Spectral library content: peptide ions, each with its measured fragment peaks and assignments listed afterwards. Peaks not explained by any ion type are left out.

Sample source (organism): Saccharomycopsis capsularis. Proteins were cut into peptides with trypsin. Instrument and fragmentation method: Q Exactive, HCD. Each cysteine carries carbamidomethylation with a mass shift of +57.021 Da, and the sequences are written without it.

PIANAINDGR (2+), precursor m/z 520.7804
158.09 10 y1-NH3
175.12 17 y1
183.15 100 a2
186.09 15 int. AN
211.14 30 b2
232.14 43 y2
257.12 6 int. ANA
282.18 7 b3
461.21 9 y4
574.29 9 y5
645.32 10 y6
759.37 19 y7
813.38 7 y8-NH3
830.41 55 y8
943.49 11 y9
Chance of being right: 99%